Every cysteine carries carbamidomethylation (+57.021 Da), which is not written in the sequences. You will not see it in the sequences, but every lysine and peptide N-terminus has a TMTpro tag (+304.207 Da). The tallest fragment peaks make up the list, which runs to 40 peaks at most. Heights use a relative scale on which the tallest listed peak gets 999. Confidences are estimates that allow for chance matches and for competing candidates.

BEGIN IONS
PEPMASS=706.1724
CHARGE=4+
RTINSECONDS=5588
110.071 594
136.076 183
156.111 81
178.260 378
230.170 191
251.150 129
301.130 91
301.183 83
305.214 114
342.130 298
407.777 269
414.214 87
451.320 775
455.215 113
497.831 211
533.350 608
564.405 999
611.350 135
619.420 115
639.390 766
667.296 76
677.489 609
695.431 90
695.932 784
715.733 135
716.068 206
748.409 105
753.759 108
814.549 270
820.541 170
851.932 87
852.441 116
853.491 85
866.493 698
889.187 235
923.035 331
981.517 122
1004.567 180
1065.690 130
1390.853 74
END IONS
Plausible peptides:
1. SKGLAPDLPEDLYHLIK | 0.99
Modifications: only the fixed ones
Mass error: +1.2 ppm
Backbone bonds with an ion: 10 of 16
Taxon: Mus musculus
Labelled peaks:
110.071	imm H
136.076	imm Y
251.150	HL internal
301.130	YH internal
305.214	tag ion
342.130	PED internal
407.777	y4^2
414.214	LYH internal
451.320	y1
455.215	DLPE internal
497.831	b4^2
533.350	b5^2
564.405	y2
639.390	b7^2
667.296	PDLPED internal
677.489	y3
695.932	b8^2
715.733	b14^3
716.068	b14^3+i
814.549	y4
866.493	b11^2
923.035	b12^2
1004.567	b13^2
1065.690	b5
1390.853	b8

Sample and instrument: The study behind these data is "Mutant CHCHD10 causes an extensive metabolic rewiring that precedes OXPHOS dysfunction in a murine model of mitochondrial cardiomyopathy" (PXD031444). The sample analysed here came from Mus musculus. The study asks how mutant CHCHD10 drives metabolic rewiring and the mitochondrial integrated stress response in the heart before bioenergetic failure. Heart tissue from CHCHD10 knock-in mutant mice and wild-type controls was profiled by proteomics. Sample conditions: material: heart. The protein sample was treated with trypsin for digestion. Fragmentation was carried out by HCD, with Orbitrap Fusion Lumos as the instrument.